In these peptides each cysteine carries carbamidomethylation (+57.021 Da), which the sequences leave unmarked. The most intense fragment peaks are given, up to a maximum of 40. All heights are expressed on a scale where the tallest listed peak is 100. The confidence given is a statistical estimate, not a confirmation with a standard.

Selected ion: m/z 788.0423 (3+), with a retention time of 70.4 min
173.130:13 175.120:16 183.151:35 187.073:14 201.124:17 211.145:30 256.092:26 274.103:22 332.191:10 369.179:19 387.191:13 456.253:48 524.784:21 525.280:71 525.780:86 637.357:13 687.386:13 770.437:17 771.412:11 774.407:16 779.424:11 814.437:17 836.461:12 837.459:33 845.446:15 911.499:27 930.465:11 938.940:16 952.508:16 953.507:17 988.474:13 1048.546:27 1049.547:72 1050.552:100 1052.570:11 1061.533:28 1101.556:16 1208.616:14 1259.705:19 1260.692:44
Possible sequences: {"DASIVGFFDDSFSEAHSE[Methyl]FLK": "25%", "DASIVGFFDDSFSEAHSEFLK[Methyl]": "10%"}
These differ only in where the modification sits.
What each peak is for the first candidate:
525.28,b6-H2O
1061.53,y9
256.09,b3-H2O
274.10,b3
369.18,b4-H2O
938.94,y16^2+
774.41,y6
845.45,y7
1208.62,y10
187.07,b2
637.36,y5
387.19,b4
988.47,y17^2+

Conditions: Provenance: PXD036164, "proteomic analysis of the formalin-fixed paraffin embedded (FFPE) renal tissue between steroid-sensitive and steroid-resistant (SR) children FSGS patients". Sample species: Homo sapiens. The sample: material: kidney biopsy, formalin-fixed paraffin-embedded; clinical group: focal segmental glomerulosclerosis (children). Protease used: trypsin. Fragmentation by HCD; spectra measured on Q Exactive HF.